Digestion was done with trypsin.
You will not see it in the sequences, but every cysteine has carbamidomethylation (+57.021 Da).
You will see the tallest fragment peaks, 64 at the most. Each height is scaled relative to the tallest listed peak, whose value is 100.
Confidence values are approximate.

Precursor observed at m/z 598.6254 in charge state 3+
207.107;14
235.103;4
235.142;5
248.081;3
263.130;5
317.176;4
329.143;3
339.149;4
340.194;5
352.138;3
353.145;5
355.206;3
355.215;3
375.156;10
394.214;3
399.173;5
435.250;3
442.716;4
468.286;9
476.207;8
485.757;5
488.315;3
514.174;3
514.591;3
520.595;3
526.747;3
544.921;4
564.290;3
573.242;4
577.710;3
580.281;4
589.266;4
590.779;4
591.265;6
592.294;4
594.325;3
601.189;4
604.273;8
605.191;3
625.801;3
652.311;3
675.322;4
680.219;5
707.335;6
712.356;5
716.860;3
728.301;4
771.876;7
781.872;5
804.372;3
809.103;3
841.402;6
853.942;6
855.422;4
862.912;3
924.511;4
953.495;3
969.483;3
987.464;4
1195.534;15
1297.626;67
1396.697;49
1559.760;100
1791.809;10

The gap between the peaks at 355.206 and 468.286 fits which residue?
A difference of 113.080 is observed; it matches leucine or isoleucine (L/I), residue mass 113.084.

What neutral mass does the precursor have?
Neutral mass: 1792.854 Da; formula: (m/z − 1.00728) × 3.

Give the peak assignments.
1559.760 y14, 1297.626 y12, 1396.697 y13, 207.107 a2, 468.286 y4, 771.876 y14-NH3(2+), 841.402 y7, 712.356 y6, 235.103 b2, 355.206 y3, 329.143 int. VGDG, 969.483 y8

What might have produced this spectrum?
SFYVGDGVKEEDIHAK (high, 99%)

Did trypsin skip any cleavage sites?
missed=1; after K9.

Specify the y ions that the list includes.
y3, y4, y6, y7, y8, y12, y13 and y14.